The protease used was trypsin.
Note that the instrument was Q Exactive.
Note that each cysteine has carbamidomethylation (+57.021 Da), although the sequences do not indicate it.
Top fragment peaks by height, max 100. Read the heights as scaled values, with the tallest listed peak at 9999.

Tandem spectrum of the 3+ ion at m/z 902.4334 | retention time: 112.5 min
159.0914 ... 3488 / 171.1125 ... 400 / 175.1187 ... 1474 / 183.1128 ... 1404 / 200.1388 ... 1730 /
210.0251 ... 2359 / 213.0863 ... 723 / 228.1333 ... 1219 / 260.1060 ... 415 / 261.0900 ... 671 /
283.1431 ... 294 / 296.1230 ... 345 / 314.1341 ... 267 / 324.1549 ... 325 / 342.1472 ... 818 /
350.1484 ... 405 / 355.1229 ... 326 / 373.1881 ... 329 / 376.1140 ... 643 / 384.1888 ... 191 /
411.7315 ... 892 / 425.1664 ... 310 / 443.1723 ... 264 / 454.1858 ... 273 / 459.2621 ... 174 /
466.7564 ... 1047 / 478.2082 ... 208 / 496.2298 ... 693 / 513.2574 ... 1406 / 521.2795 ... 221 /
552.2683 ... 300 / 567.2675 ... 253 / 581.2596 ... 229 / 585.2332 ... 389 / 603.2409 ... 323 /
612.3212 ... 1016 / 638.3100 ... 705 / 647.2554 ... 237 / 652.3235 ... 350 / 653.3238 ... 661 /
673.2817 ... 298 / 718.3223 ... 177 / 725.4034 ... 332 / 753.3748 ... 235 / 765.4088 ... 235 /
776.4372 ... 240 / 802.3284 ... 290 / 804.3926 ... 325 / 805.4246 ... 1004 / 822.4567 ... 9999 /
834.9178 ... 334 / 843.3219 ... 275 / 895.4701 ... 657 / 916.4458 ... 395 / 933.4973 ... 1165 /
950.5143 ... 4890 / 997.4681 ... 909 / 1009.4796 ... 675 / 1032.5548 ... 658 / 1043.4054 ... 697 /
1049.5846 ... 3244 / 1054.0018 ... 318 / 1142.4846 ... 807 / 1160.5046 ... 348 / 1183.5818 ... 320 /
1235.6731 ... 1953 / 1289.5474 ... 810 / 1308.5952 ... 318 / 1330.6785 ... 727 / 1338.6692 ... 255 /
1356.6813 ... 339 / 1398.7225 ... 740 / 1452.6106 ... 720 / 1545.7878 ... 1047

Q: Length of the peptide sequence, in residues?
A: Peptide length = 23 residues.

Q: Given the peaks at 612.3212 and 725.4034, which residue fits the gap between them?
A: The spacing comes out at 113.0822. That corresponds to leucine or isoleucine (L/I), residue mass 113.0841.

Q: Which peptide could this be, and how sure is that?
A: QVMEDQEGSGVFYWVQPLVNSHR
Confidence in the match: 0.99

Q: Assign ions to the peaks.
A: 159.0914 is imm W | 175.1187 is y1 | 200.1388 is a2 | 228.1333 is b2 | 261.0900 is internal ME | 342.1472 is b3-NH3 | 350.1484 is internal YW | 376.1140 is internal MED | 411.7315 is y7(2+) | 466.7564 is y8-H2O(2+) | 496.2298 is y4-NH3 | 513.2574 is y4 | 585.2332 is b5-H2O | 603.2409 is b5 | 612.3212 is y5 | 725.4034 is y6 | 805.4246 is y7-NH3 | 822.4567 is y7 | 843.3219 is b7-NH3 | 933.4973 is y8-NH3 | 950.5143 is y8 | 1032.5548 is y9-NH3 | 1043.4054 is b10-H2O | 1049.5846 is y9 | 1142.4846 is b11-H2O | 1235.6731 is y10 | 1289.5474 is b12-H2O | 1398.7225 is y11 | 1452.6106 is b13-H2O | 1545.7878 is y12